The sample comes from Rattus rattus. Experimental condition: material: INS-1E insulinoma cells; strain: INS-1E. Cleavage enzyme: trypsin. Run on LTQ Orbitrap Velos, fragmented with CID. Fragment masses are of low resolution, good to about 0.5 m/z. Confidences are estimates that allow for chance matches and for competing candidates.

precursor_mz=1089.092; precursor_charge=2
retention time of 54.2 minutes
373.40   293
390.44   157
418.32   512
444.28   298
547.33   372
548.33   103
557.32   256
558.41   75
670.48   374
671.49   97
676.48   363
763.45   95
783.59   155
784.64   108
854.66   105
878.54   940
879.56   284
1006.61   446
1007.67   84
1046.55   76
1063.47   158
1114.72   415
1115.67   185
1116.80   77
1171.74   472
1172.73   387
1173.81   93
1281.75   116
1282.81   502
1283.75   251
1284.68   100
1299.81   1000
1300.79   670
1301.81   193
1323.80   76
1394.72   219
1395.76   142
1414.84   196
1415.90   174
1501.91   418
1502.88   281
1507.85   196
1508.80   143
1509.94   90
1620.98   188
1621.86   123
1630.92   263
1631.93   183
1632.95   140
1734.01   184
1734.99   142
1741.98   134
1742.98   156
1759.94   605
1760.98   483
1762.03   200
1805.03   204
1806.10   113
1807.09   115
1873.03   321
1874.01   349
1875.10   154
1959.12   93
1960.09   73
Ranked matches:
1. [iTRAQ8plex]-IEESDQGPYAIILAPTR: 0.99
Mods: an iTRAQ 8-plex tag on the N-terminus | Share of listed intensity explained: 87% | Backbone bonds with an ion: 13 of 16 | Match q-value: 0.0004 | Protein match: Probable ATP-dependent RNA helicase DDX23 (Ddx23, A6KC96) | Residues: 461-477 | Precursor neutral mass: 2176.169 Da | Order not shown by the fragments: P8-Y9, P15-R17
Peak identities: y3 373.40; y4 444.28; y5 557.32; y6 670.48; y7 783.59; y8 854.66; y10 1114.72; y11 1171.74; y12 1299.81; y13 1414.84; y14 1501.91; y15 1630.92; y16 1759.94; b1 418.32; b2 547.33; b3 676.48; b4 763.45; b5 878.54; b6 1006.61; b7 1063.47; b9 1323.80; b10 1394.72; b11 1507.85; b12 1620.98; b13 1734.01; b14 1805.03; y12-H2O 1281.75; y12-NH3 1282.81; y16-H2O 1741.98; y16-NH3 1742.98; b7-NH3 1046.55; a1 390.44; b2 13C 548.33; y5 13C 558.41; y6 13C 671.49; b5 13C 879.56; b6 13C 1007.67; y10 13C 1115.67; y11 13C 1172.73; y12-NH3 13C 1283.75; y12 13C 1300.79; b10 13C 1395.76; y13 13C 1415.90; y14 13C 1502.88; b11 13C 1508.80; b12 13C 1621.86; y15 13C 1631.93; b13 13C 1734.99; y16 13C 1760.98; b14 13C 1806.10